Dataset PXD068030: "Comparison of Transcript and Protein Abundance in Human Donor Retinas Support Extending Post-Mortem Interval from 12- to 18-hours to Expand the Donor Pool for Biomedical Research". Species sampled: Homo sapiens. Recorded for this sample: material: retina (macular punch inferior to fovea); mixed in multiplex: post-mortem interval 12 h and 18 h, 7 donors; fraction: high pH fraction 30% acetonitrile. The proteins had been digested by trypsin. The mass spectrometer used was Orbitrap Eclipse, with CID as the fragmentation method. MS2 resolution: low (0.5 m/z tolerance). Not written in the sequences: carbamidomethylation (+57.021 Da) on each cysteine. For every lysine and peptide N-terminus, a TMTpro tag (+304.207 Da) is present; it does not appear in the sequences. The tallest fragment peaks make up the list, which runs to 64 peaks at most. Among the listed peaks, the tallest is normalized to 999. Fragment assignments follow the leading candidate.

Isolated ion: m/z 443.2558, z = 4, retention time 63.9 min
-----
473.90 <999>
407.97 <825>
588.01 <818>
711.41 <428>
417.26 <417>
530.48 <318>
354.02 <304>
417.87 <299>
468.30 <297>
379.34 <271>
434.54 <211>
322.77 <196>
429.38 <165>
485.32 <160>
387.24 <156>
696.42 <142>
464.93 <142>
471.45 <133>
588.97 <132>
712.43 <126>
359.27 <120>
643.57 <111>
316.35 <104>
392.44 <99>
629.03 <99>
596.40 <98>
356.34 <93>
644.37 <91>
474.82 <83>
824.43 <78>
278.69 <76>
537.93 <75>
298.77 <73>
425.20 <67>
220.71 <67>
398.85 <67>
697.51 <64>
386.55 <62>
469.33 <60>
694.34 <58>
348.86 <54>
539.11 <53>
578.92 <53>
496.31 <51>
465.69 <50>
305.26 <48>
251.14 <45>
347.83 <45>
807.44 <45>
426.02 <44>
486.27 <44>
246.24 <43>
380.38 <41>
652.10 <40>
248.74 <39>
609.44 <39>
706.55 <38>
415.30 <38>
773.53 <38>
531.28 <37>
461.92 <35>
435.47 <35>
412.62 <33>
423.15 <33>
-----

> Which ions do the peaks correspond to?
* 246.24 = y2
* 359.27 = y3
* 496.31 = y4
* 609.44 = y5
* 696.42 = y6
* 348.86 = y6^2
* 417.26 = y7^2
* 473.90 = y8^2
* 316.35 = y8^3
* 530.48 = y9^2
* 354.02 = y9^3
* 588.01 = y10^2
* 392.44 = y10^3
* 652.10 = y11^2
* 468.30 = b1
* 596.40 = b2
* 711.41 = b3
* 824.43 = b4
* 537.93 = b6^2
* 706.55 = b9^2
* 471.45 = b9^3
* 464.93 = y8-H2O^2
* 694.34 = b3-NH3
* 807.44 = b4-NH3
* 629.03 = b8-H2O^2
* 469.33 = b1 isotope
* 697.51 = y6 isotope
* 712.43 = b3 isotope

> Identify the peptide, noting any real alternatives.
  YQDIIHSIHLAR - near certain, 99%

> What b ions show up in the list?
b1, b2, b3, b4, b6 and b9.

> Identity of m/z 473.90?
mz=473.90; ion=y8^2; description=the last 8 residues (IHSIHLAR), charge 2+